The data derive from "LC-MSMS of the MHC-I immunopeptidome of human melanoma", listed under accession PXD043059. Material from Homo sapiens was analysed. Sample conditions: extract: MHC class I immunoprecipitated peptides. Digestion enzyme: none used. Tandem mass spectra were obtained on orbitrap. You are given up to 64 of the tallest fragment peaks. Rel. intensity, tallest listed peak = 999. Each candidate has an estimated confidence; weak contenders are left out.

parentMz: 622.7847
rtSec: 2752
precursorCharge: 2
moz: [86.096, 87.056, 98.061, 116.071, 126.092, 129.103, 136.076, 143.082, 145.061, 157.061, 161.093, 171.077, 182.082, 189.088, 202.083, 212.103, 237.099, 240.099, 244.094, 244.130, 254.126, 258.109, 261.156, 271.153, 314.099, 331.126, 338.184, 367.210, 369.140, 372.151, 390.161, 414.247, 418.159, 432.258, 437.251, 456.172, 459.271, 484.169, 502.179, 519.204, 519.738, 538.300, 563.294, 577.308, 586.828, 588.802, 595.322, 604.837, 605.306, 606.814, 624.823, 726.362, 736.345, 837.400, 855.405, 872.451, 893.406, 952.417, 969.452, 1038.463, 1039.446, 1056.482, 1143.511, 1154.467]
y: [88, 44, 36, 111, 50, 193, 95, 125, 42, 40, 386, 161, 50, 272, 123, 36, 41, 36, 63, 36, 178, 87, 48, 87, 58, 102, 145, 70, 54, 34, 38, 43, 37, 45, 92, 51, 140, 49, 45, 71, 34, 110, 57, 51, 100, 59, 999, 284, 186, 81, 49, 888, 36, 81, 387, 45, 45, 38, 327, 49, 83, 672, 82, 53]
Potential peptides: {"TSSNEMGTVRY": "firm"}
PTMs: none
Calculated mass: 1243.5503 Da
Precursor mass error: +3.6 ppm
Cleavages seen: 10 of 10
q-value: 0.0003
Protein: CAP-Gly domain-containing linker protein 4 (CLIP4, Q8N3C7)
Position in protein: 632-642
Organism: Homo sapiens
Residues the ladder does not order: none
Peaks accounted for:
595.322 y5
726.362 y6
1056.482 y9
855.405 y7
161.093 a2
969.452 y8
189.088 b2
171.077 b2-H2O
338.184 y2
202.083 int. SN
538.300 y4
331.126 int. SNE
136.076 imm. Y
437.251 y3
258.109 b3-H2O
1039.446 y9-NH3
1143.511 y10
837.400 y7-H2O
519.204 b5
244.094 int. NE
577.308 y5-H2O
182.082 y1
1038.463 y9-H2O
502.179 b5-NH3
87.056 imm. N
414.247 int. GTVR
952.417 y8-NH3
390.161 b4
418.159 int. SSNE
372.151 b4-H2O
519.738 y9-H2O++